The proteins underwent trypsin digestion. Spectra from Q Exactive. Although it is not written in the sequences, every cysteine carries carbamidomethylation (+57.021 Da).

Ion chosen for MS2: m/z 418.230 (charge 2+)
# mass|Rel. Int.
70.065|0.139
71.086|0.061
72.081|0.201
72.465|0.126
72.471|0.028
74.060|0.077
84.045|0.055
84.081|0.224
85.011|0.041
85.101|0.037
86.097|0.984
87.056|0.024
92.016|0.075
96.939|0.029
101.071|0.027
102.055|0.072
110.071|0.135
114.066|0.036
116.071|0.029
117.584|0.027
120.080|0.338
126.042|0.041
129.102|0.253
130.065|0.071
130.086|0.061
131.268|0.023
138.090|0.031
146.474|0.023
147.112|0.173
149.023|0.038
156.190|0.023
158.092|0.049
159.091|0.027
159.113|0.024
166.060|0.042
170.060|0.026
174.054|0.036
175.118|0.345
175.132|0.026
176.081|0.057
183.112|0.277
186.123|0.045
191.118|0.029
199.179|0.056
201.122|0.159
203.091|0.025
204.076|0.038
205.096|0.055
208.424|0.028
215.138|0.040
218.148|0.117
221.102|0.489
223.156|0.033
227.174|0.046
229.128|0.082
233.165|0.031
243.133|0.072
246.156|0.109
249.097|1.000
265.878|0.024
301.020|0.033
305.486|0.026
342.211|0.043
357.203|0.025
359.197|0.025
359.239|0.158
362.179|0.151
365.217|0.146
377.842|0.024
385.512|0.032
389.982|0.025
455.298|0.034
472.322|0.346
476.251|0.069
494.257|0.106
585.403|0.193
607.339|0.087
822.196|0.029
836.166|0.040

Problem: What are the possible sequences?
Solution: EVLEFAK
Estimated confidence: high, 99%
Other contenders: none

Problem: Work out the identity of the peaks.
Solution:
y1 147.112
y2 218.148
y3 365.217
y4 494.257
y5 607.339
y1-18 129.102
y1-17 130.086
y4-18 476.251
a1 102.055
a2 201.122
V immonium 72.081
E-18 immonium 84.045
K-17 immonium 84.081
L/I immonium 86.097
F immonium 120.080